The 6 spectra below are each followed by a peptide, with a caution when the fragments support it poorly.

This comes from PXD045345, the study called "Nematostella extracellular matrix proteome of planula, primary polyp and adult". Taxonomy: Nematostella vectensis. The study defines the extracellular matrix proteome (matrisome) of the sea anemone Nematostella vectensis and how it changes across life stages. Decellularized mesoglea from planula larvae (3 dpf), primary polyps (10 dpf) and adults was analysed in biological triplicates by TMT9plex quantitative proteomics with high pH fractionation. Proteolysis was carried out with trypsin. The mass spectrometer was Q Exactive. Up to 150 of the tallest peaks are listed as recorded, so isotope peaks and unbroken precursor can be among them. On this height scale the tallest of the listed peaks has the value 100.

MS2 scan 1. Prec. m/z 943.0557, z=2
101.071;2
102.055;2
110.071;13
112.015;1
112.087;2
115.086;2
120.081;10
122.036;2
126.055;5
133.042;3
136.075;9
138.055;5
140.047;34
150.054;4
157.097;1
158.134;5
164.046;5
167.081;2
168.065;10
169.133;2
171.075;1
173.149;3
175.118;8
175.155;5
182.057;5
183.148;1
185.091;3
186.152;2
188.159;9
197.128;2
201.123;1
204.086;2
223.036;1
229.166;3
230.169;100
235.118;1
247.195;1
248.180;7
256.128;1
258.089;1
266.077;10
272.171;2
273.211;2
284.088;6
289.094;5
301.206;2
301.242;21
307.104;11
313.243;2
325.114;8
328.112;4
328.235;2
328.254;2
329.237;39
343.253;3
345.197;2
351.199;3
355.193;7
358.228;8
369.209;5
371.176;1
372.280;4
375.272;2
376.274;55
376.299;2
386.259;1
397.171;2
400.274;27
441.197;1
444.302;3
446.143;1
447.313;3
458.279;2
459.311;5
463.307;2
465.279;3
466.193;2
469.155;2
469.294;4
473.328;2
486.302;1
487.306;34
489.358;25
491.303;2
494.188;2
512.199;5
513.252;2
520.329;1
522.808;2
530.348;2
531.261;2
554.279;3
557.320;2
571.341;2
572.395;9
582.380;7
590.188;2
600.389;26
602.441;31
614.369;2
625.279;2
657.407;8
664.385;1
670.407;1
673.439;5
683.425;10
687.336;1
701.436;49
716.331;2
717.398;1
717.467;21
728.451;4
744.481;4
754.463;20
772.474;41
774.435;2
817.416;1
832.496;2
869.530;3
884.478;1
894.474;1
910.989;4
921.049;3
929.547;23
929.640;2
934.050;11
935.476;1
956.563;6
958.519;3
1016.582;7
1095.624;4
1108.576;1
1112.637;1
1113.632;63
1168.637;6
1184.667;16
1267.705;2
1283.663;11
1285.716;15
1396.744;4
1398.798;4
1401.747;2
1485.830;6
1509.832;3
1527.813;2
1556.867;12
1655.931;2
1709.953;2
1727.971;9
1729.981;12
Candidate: (+229.16)-VASLTAPSPDDILK(+229.16), near certain
Matched intensity: 68%
Source protein: Uncharacterized protein (NEMVEDRAFT_v1g238805, A7RJU3)
Position in protein: 110-123
Assigned peaks: intact tag 230.17; y(8) 1113.63; y(1) 376.27; b(5) 701.44; b(6) 772.47; b(1) 329.24; b(3) 487.31; y(3) 602.44; b(2) 400.27; b(4) 600.39; y(2) 489.36; y(6) 929.55; a(1) 301.24; y(4) 717.47; b(6)-H2O 754.46; y(9) 1184.67; y(10) 1285.72; y(13) 1556.87; parent-H2O++ 934.05; b(11) 1283.66; b(5)-H2O 683.43; a(4) 572.40; y(7) 1016.58; b(4)-H2O 582.38; b(8) 956.56; b(10) 1168.64; y(12) 1485.83; int PSPDD 512.20; a(5) 673.44; a(3) 459.31; int PDD 328.11; y(11) 1398.80; a(2) 372.28; a(6) 744.48; y(8)-H2O 1095.62; b(12) 1396.74; b(3)-H2O 469.29; int PS 185.09; b(7) 869.53; int PDDIL 554.28; b(13) 1509.83; int PSPD 397.17; y(8)++ 557.32; y(10)-H2O 1267.71; int PS-H2O 167.08; y(5) 832.50; int PSPDDI 625.28; int APS 256.13; int SL 201.12; int PDDI 441.20; int PS-CO 157.10

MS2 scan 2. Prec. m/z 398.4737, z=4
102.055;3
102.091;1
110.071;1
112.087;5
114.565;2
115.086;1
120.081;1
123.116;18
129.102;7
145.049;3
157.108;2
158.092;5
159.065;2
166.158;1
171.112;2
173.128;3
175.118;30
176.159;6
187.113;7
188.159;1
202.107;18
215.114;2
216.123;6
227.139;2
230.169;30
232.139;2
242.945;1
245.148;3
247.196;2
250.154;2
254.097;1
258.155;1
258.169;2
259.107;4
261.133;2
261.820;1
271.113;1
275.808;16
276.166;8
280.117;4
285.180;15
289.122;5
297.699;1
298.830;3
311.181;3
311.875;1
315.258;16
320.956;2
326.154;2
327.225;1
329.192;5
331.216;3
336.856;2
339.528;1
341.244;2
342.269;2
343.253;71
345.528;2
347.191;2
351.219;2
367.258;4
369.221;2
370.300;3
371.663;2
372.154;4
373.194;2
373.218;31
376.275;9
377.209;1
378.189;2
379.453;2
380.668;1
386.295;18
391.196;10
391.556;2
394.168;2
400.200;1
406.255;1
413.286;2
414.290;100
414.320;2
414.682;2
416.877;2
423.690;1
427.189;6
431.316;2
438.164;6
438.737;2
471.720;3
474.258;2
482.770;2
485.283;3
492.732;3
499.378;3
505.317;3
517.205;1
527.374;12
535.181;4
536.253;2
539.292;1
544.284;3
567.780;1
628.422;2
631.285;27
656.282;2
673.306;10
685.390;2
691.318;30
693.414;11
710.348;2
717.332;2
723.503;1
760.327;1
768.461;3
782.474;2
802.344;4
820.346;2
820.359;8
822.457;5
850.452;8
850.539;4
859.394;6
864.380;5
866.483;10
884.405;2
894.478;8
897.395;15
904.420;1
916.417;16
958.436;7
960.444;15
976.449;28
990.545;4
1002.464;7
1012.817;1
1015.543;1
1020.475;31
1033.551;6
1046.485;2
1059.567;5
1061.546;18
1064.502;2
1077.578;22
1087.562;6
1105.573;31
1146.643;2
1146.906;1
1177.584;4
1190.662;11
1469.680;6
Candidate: (+229.16)-LAITVEPNLPTR with a calcium ion in place of two protons (+37.947 Da); the site is not settled, very likely
Source protein: Uncharacterized protein (NEMVEDRAFT_v1g217186, A7STC3)
Position in protein: 151-162
Assigned peaks: b(2) 414.29; b(1) 343.25; y(3) 373.22; b(8) 1105.57; intact tag 230.17; y(1) 175.12; a(8) 1077.58; a(2) 386.30; a(1) 315.26; b(3) 527.37; a(6) 866.48; b(6) 894.48; y(2) 276.17; y(3)++ 187.11; b(8)-H2O 1087.56; imm. R-NH3 112.09; y(7) 864.38; y(1)-NH3 158.09; y(10) 1177.58; a(3) 499.38; b(4) 628.42; y(9) 1064.50; y(9)-H2O 1046.49; y(1)-H2O 157.11; y(7)-H2O++ 423.69; y(2)-H2O 258.16

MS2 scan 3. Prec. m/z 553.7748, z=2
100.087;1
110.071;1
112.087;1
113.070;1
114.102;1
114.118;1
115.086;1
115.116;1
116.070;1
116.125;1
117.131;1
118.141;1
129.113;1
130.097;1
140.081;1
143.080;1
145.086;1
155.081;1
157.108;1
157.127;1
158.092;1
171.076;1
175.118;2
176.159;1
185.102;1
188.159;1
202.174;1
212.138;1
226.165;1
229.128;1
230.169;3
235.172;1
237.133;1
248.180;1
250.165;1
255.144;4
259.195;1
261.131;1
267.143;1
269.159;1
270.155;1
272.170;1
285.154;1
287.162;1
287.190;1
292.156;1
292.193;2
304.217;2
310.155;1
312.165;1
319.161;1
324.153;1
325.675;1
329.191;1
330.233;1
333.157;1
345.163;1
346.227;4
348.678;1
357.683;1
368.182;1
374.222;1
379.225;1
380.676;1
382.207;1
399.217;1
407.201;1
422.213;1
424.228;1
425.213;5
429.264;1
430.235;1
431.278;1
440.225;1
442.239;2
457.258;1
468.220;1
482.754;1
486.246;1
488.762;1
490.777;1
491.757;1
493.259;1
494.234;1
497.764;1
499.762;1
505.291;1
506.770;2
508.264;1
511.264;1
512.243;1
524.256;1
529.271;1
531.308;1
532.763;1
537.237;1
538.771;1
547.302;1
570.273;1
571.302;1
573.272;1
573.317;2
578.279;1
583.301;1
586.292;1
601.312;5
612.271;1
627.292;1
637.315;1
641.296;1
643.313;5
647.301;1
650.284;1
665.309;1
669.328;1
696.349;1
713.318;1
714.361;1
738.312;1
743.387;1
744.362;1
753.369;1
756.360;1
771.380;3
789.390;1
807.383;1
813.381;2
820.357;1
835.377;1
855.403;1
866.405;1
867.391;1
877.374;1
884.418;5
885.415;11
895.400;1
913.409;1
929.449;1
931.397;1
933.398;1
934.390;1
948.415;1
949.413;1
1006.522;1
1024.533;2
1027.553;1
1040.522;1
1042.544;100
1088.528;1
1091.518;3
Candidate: (+229.16)-GSM(+15.99)GSP(+15.99)GPR, toss-up
Assigned peaks: y(4)-NH3 425.21; b(5)-CH4SO 601.31; y(2)-NH3 255.14; a(2) 346.23; b(7)-CH4SO 771.38; intact tag 230.17; y(4) 442.24; y(1) 175.12; y(6) 586.29; b(5) 665.31; imm. R-NH3 112.09; b(1) 287.19; b(2) 374.22; y(8)-CH4SO 756.36; b(7) 835.38; y(5)-NH3 512.24; y(1)-NH3 158.09; y(7)-CH4SO 669.33; y(3)-NH3 312.17; a(5) 637.32; y(2) 272.17; y(5) 529.27; a(1) 259.20; b(4) 578.28; b(3)-CH4SO 457.26; y(1)-H2O 157.11; y(3) 329.19; b(5)-H2O 647.30; b(6)-CH4SO 714.36; a(3) 493.26; a(7) 807.38; y(8) 820.36; imm. R 129.11; y(5)-H2O 511.26; y(4)-H2O 424.23

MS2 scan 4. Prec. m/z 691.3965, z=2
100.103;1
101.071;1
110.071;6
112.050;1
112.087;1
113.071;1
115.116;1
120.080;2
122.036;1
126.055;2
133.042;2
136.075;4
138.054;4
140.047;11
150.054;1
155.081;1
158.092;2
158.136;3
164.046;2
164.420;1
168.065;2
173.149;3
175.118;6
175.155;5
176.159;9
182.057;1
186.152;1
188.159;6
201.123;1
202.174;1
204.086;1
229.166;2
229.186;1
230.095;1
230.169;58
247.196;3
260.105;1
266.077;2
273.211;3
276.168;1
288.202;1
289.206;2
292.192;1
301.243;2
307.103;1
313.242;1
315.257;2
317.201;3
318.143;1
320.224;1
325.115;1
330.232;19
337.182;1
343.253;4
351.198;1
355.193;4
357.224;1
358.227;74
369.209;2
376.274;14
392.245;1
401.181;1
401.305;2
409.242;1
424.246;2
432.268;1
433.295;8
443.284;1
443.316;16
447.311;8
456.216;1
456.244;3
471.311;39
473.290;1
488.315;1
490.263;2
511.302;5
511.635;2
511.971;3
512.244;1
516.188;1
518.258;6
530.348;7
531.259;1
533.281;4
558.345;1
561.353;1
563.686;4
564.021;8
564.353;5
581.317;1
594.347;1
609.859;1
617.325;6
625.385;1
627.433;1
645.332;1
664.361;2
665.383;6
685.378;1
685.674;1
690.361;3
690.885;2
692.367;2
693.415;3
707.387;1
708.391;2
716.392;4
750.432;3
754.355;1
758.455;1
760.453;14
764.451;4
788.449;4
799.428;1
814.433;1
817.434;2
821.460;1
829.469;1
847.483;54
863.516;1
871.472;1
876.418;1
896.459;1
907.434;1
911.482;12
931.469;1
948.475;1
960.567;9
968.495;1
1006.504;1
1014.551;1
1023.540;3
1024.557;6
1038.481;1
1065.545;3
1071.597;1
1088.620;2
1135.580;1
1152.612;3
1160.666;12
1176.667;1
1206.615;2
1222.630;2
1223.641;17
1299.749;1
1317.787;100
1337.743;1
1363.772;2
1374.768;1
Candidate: (+229.16)-QC(+57.02)VVTMGK(+229.16) as its M+1 isotope, near certain
Matched intensity: 29%
Assigned peaks: b(1) 358.23; intact tag 230.17; a(1) 330.23; y(1) 376.27; y(2) 433.30; y(4) 665.38; b(3) 617.33; b(2) 518.26; y(5) 764.45; b(4) 716.39; y(7) 1023.54; parent++ 690.89; imm. C(cam) 133.04; b(5) 817.43; a(2) 490.26; imm. Q 101.07; y(6) 863.52; b(5)-H2O 799.43; b(6) 948.48

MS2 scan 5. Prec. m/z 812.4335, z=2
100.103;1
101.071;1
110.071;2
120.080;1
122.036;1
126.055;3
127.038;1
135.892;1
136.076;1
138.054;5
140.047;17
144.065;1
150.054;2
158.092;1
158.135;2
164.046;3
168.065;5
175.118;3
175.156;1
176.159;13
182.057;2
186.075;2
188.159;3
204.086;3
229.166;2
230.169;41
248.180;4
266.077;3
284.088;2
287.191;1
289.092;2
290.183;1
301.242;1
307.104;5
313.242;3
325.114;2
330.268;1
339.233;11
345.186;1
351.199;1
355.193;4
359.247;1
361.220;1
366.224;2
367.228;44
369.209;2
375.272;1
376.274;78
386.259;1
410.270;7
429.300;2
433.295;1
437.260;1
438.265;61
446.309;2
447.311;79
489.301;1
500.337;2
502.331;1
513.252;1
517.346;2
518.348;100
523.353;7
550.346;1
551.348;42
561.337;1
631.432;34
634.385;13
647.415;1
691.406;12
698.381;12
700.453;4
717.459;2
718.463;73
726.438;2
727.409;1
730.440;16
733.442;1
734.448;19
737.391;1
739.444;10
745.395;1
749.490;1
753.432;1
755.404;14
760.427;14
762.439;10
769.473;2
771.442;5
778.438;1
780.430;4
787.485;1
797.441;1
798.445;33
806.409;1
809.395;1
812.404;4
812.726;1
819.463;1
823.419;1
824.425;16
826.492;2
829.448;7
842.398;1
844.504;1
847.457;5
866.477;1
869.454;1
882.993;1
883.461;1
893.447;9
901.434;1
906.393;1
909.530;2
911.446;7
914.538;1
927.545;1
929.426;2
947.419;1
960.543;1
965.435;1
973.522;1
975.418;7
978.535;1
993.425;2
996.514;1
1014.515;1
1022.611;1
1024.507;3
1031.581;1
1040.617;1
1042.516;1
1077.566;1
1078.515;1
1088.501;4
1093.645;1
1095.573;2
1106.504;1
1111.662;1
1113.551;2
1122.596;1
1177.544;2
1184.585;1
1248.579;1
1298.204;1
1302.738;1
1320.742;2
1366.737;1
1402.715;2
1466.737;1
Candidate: (+229.16)-HALM(+15.99)GC(+47.98)SIAAK(+229.16), very likely
Matched intensity: 67%
Source protein: Uncharacterized protein (NEMVEDRAFT_v1g243450, A7S7W7)
Position in protein: 208-218
Assigned peaks: y(3) 518.35; y(2) 447.31; y(1) 376.27; y(5) 718.46; b(2) 438.27; b(1) 367.23; b(3) 551.35; intact tag 230.17; y(4) 631.43; b(5) 755.40; b(4)-CH4SO 634.39; b(5)-CH4SO 691.41; b(4) 698.38; a(1) 339.23; a(3) 523.35; b(7)-H2O 975.42; a(2) 410.27; y(5)-H2O 700.45; b(8)-H2O 1088.50; parent-CH4SO++ 780.43; b(9)-CH4SO 1113.55; b(7)-CH4SO 929.43; b(7) 993.43; y(3)-H2O 500.34; b(9) 1177.54; imm. H 110.07; y(2)-H2O 429.30; y(6) 869.45; a(7) 965.44; b(6)-CH4SO 842.40; a(8) 1078.52; y(1)-NH3 359.25; a(5) 727.41; b(6) 906.39; y(9)-CH4SO 1122.60; b(8)-CH4SO 1042.52; b(10)-CH4SO 1184.59; b(10) 1248.58; b(8) 1106.50; b(5)-H2O 737.39

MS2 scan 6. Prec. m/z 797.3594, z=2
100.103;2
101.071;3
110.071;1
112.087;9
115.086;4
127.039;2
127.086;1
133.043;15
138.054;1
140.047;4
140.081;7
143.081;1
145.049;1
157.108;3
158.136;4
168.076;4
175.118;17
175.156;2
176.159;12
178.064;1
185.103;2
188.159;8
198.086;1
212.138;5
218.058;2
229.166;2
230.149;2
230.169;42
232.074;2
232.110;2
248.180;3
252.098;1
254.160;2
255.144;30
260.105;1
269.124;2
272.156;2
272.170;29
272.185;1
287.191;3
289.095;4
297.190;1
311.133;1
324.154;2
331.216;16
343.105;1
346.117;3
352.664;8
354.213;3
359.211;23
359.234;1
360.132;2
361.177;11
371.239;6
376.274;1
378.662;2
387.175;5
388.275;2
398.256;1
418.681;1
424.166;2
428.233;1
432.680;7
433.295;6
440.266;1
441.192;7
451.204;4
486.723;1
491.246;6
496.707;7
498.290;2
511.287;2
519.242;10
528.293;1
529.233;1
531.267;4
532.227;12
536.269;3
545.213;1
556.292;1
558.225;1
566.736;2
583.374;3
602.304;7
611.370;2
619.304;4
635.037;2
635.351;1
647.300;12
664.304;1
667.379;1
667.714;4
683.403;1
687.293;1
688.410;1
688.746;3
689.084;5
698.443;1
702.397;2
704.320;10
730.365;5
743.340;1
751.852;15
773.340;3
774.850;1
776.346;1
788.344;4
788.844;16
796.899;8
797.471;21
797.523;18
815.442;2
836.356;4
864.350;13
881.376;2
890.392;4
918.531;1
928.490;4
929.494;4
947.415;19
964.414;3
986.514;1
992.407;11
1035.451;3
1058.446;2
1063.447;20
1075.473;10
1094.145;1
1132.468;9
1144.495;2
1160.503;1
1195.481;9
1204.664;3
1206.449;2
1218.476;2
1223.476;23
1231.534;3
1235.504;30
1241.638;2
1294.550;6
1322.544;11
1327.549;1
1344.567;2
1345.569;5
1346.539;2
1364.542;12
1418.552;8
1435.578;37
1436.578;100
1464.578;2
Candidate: (+229.16)-EC(+57.02)QGC(+57.02)QAC(+57.02)VPR, near certain
Matched intensity: 49%
Assigned peaks: intact tag 230.17; y(10) 1235.50; y(2)-NH3 255.14; y(2) 272.17; b(8) 1223.48; b(1) 359.21; b(7) 1063.45; y(8) 947.42; y(1) 175.12; parent-NH3++ 788.84; a(1) 331.22; imm. C(cam) 133.04; b(5) 864.35; b(3) 647.30; b(9) 1322.54; b(6) 992.41; y(9) 1075.47; b(4) 704.32; b(2) 519.24; a(8) 1195.48; imm. R-NH3 112.09; y(5) 602.30; a(2) 491.25; y(3) 371.24; a(9) 1294.55; y(6) 730.37; parent-H2O++ 788.34; a(3) 619.30; int C(+57.02)Q 289.10; y(4) 531.27; y(7) 890.39; a(5) 836.36; y(1)-H2O 157.11; a(6) 964.41; y(3)-NH3 354.21; imm. Q 101.07; int C(+57.02)QG 346.12; a(7) 1035.45; y(2)-H2O 254.16; y(9)-NH3 1058.45; int C(+57.02)QA 360.13; int GC(+57.02) 218.06; b(8)-NH3 1206.45; int C(+57.02)V-CO 232.11; int AC(+57.02) 232.07; y(10)-NH3 1218.48; int C(+57.02)V 260.11; b(4)-NH3 687.29